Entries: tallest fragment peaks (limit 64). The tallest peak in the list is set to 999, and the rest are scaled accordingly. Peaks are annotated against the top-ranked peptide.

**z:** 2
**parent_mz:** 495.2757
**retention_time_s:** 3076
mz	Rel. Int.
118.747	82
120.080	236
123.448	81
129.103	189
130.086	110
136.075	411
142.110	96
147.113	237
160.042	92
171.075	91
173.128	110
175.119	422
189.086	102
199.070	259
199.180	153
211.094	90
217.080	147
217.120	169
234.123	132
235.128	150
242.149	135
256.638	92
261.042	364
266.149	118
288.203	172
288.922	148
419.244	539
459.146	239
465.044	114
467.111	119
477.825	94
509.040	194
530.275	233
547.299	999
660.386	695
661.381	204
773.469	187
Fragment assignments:
175.119 → y1
189.086 → a2
199.070 → b2-H2O
217.080 → b2
242.149 → internal-LQ
288.203 → y2
419.244 → y3
530.275 → y4-NH3
547.299 → y4
660.386 → y5
773.469 → y6
Interpretation: ESLLQMLR
Match confidence: 0.99
Chemical formula: C42H76N12O13S | Calculated mass: 988.5376 Da | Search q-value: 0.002 | Observed mass: 988.537 Da | Order not shown by the fragments: E1-S2

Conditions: The sample was digested using trypsin. Mass spectrometer Q Exactive, fragmentation HCD.